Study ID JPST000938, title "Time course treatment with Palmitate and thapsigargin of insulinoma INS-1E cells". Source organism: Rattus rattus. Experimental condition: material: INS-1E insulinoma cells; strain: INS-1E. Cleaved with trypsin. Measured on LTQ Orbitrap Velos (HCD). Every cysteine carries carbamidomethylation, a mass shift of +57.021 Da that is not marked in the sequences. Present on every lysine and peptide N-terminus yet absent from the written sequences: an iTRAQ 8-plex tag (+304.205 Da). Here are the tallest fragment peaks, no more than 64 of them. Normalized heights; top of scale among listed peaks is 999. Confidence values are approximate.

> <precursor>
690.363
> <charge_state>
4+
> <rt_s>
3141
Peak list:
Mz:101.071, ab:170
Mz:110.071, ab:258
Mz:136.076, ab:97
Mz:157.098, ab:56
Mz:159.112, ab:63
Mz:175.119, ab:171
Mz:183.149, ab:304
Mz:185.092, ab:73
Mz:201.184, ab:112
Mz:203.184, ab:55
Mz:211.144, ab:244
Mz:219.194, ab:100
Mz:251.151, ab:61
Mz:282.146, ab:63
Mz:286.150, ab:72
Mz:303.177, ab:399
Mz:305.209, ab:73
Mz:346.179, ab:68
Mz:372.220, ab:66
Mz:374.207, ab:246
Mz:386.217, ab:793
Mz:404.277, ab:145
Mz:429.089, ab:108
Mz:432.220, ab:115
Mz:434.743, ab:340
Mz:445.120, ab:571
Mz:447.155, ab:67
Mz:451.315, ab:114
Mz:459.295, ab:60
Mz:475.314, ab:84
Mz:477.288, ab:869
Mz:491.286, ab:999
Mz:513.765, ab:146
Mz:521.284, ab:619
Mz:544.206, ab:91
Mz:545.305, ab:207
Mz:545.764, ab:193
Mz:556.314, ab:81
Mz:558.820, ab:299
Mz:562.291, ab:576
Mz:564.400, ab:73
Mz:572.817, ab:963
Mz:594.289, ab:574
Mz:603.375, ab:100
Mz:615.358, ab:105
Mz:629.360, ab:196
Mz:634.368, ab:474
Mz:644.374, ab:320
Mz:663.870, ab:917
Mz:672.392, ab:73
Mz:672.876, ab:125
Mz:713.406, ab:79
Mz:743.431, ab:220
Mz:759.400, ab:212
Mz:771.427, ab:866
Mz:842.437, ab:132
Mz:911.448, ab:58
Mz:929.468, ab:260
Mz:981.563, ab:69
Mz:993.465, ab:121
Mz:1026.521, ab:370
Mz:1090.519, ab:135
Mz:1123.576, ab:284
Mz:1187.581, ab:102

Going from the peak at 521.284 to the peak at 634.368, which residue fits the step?
The residue mass of leucine or isoleucine (L/I) is 113.084, which matches the gap of 113.084.

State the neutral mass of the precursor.
Neutral mass: 2757.423 Da; formula: (m/z − 1.00728) × 4.

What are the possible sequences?
TDLHPIYISVQPPSM(ox)DVLEQR
Reliability: 0.99

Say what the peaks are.
Imm-Q (101.071); Imm-H (110.071); Imm-Y (136.076); internal PS-CO (157.098); y1 (175.119); internal PI-CO (183.149); internal PS (185.092); internal PI (211.144); internal LH (251.151); internal PPS (282.146); y2-NH3 (286.150); y2 (303.177); cleaved tag (305.209); internal PIY (374.207); b4²⁺ (386.217); y3 (432.220); b5²⁺ (434.743); internal PSM(ox)D (447.155); b6²⁺ (491.286); y9-CH4SO²⁺ (513.765); b2 (521.284); internal PPSM(ox)D (544.206); y4 (545.305); y9²⁺ (545.764); y10-CH4SO²⁺ (562.291); b7²⁺ (572.817); y10²⁺ (594.289); b8²⁺ (629.360); b3 (634.368); y5 (644.374); b9-H2O²⁺ (663.870); b9²⁺ (672.876); b10-H2O²⁺ (713.406); a4 (743.431); y6 (759.400); b4 (771.427); y7-CH4SO (842.437); y8-CH4SO (929.468); b6 (981.563); y8 (993.465); y9-CH4SO (1026.521); y9 (1090.519); y10-CH4SO (1123.576); y10 (1187.581)

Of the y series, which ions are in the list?
y1, y2, y3, y4, y5, y6, y8, y9 and y10.

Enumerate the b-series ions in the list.
b2, b3, b4, b5, b6, b7, b8 and b9.

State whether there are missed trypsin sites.
None.